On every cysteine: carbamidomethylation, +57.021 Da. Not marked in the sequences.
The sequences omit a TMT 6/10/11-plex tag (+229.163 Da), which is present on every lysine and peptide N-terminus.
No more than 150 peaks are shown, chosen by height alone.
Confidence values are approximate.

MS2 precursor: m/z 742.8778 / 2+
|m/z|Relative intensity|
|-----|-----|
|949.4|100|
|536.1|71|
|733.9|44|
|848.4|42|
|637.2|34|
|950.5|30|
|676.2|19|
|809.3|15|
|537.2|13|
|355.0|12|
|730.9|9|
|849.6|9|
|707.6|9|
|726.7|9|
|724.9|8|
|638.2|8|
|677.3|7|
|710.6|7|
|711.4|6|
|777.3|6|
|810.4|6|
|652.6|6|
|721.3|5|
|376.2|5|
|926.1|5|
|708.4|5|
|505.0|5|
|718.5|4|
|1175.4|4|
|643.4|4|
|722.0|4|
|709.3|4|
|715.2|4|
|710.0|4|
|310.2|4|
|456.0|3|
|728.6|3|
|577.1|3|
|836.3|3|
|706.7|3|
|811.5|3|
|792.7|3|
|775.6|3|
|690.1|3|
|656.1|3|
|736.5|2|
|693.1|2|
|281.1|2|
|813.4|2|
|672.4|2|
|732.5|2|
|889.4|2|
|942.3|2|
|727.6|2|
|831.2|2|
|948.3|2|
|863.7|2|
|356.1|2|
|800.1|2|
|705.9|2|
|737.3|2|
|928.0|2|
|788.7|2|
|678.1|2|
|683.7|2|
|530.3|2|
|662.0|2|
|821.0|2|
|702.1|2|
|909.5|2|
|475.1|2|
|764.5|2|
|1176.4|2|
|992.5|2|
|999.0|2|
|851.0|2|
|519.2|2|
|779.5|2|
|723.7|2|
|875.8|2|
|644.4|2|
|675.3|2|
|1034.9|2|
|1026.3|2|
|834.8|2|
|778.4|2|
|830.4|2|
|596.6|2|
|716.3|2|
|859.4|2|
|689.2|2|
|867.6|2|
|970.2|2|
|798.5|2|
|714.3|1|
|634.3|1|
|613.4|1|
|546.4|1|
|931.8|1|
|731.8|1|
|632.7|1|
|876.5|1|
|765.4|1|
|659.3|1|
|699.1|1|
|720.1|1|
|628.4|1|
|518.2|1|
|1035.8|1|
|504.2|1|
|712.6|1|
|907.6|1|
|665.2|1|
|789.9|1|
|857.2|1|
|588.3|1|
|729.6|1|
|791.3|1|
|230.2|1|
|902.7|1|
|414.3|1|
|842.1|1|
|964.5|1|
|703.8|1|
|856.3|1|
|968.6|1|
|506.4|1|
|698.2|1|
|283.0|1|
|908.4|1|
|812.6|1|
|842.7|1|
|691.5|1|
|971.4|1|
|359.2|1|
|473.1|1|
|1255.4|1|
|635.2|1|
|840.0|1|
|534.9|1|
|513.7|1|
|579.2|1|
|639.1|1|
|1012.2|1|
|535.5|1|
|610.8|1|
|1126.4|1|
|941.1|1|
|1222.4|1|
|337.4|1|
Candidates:
#1 EFAVTATPEQY (almost certain)
PTMs: only the fixed ones | Formula: C65[13C]4H102N13[15N]O22 | Error: +0.9 ppm | Explained intensity: 58% | Bonds covered: 6 of 10 | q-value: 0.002 | Protein: Rap guanine nucleotide exchange factor 2 (Rapgef2, Q8CHG7) | Position in protein: 640-650 | Species: Mus musculus
Marked peaks:
310.2	y2+
536.1	y4+
637.2	y5+
708.4	y6+
809.3	y7+
577.1	b3+
676.2	b4+
777.3	b5+
848.4	b6+
949.4	b7+
1175.4	b9+
733.9	parent-H2O++
537.2	y4+ iso1
638.2	y5+ iso1
677.3	b4+ iso1
778.4	b5+ iso1
810.4	y7+ iso1
950.5	b7+ iso1
1176.4	b9+ iso1

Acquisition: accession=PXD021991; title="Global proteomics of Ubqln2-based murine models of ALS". Species in the dataset: Homo sapiens and Mus musculus. The sample was digested using trypsin. Frag. method: CID. Fragment m/z values are accurate only to about 0.5.